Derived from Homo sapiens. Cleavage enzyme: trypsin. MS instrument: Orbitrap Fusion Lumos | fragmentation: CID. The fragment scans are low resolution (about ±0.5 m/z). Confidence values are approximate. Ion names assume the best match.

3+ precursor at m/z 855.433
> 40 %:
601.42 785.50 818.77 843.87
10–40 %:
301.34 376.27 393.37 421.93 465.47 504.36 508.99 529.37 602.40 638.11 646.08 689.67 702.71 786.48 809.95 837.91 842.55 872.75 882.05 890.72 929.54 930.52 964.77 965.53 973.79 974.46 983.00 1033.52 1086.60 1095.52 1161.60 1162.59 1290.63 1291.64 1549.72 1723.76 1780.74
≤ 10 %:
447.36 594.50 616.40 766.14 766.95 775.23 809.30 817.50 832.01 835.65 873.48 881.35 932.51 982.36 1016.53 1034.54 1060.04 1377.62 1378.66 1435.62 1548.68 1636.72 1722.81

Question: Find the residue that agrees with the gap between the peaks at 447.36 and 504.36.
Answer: Spacing 57.00 -> glycine (G), residue mass 57.02.

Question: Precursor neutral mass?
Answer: Take the m/z, subtract 1.00728, multiply what remains by 3, and you get 2563.277 Da.

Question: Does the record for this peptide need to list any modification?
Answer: Yes. The peptide carries the following: a TMT 6/10/11-plex tag on the N-terminus and a TMT 6/10/11-plex tag on K22.

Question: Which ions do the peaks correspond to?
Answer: y1 (376.27), y2 (447.36), y3 (504.36), y4 (601.42), y4++ (301.34), y6 (785.50), y6++ (393.37), y7 (842.55), y7++ (421.93), y8 (929.54), y8++ (465.47), y9 (1016.53), y9++ (508.99), y11++ (594.50), y12++ (638.11), y13++ (702.71), b3 (529.37), b4 (616.40), b6 (817.50), b7 (932.51), b8 (1033.52), b9 (1161.60), b10 (1290.63), b10++ (646.08), b11 (1377.62), b11++ (689.67), b13 (1548.68), b13++ (775.23), b14++ (818.77), b15 (1722.81), b16++ (890.72), b18++ (982.36), b14-H2O++ (809.30), b16-H2O++ (881.35), y4 isotope (602.40), y6 isotope (786.48), y8 isotope (930.52), b8 isotope (1034.54)

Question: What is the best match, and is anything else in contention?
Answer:
- [TMT6plex]-LSVSSNDTQESGNSSGPSPGAK[TMT6plex] [very high]